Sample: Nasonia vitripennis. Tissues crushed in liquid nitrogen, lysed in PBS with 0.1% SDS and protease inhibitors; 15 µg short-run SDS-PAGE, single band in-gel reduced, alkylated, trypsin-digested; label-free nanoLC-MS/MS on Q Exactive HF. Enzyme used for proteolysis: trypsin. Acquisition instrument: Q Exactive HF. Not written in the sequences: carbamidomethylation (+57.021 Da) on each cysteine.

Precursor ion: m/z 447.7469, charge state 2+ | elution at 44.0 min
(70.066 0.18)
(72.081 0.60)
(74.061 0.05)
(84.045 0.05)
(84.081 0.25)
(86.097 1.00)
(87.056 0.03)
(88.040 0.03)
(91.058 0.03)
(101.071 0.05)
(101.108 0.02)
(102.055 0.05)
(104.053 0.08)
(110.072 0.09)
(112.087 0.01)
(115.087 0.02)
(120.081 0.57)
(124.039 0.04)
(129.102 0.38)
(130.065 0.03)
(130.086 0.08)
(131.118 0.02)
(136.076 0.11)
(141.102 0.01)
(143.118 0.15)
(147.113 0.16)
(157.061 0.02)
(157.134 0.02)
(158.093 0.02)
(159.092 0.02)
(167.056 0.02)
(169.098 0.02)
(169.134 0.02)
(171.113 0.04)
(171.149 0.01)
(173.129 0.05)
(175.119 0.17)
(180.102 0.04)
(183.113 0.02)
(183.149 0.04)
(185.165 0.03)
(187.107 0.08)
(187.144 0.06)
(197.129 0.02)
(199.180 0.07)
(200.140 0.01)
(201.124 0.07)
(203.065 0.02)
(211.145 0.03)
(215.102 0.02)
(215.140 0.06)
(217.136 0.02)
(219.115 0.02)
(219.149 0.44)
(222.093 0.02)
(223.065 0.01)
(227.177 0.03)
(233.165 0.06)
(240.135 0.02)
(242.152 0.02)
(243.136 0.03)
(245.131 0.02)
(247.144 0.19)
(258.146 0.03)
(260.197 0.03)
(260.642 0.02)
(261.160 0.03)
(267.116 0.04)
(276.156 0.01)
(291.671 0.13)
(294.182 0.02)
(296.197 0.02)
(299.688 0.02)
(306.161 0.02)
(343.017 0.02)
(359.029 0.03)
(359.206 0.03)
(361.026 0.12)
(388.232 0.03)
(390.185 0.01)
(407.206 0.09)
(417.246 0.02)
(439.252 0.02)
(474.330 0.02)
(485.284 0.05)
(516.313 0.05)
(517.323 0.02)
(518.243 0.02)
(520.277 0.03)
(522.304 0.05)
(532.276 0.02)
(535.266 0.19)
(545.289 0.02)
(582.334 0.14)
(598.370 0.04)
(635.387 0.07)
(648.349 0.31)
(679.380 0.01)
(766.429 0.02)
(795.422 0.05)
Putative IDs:
1) VFLQTMR, probability 99%
Formula: C40H67N11O10S
Explained intensity: 51%
Cleavages seen: 6 of 6
Residues the ladder does not order: none
Matched peaks: 175.119 [y1] | 306.161 [y2] | 407.206 [y3] | 535.266 [y4] | 648.349 [y5] | 795.422 [y6] | 247.144 [b2] | 158.093 [y1-NH3] | 390.185 [y3-NH3] | 518.243 [y4-NH3] | 219.149 [a2] | 233.165 [internal-FL-CO] | 242.152 [internal-LQ] | 261.160 [internal-FL] | 72.081 [imm(V)] | 74.061 [imm(T)] | 84.045 [imm(Q-NH3)] | 86.097 [imm(L/I)] | 101.071 [imm(Q)] | 104.053 [imm(M)] | 112.087 [imm(R-NH3)] | 120.081 [imm(F)]